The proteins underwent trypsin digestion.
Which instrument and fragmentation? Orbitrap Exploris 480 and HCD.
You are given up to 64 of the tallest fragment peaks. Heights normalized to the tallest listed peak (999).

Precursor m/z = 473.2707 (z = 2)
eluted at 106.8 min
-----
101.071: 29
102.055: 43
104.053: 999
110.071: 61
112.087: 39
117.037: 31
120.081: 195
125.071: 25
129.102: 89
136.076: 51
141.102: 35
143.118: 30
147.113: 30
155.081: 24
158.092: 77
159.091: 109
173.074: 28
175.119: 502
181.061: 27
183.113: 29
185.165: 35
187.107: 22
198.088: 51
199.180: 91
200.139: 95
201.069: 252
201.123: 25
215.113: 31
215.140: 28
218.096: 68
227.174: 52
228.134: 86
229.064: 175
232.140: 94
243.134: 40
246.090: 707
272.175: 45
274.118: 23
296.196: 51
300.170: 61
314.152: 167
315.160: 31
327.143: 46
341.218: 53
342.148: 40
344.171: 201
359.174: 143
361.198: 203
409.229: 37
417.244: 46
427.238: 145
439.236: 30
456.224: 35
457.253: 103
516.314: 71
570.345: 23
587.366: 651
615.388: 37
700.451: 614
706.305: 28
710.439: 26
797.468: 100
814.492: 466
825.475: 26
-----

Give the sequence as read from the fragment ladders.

With m/z 473.2707 and charge 2+, the precursor has a neutral mass of 944.527 Da.

y series, C-terminal end first, starting from the mass of water plus a proton (19.018):
y1 175.119: +156.101 = R
y2 361.198: +186.079 = W
y4 587.366: +226.168 = tentatively L/I + L/I
y5 700.451: +113.085 = L/I
y6 814.492: +114.041 = N
MH+ - last y ion: 131.04 = M

The b series is read from the N-terminus and starts from a proton (1.007):
b2 246.090: +245.083 = a gap that may be M + N (this step gives no order)
b3 359.174: +113.084 = L/I

Partial sequence: MNL(226.168 Da)WR. Read L as L or I.

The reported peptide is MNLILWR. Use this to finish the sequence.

226.168 = IL (calculated 226.168)
Peptide mass: 944.527 Da (calculated).

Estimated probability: 0.99
Explained peaks:
imm. M: 104.053
imm. R-NH3: 112.087
y1-NH3: 158.092
imm. W: 159.091
y1: 175.119
int LI-CO: 199.180
int NL-CO: 200.139
a2: 218.096
int LI: 227.174
int NL: 228.134
b2-NH3: 229.064
b2: 246.090
int LW-CO: 272.175
int LW: 300.170
int NLI: 341.218
b3-NH3: 342.148
y2-NH3: 344.171
b3: 359.174
y2: 361.198
y3-NH3: 457.253
y4-NH3: 570.345
y4: 587.366
y5: 700.451
y6-NH3: 797.468
y6: 814.492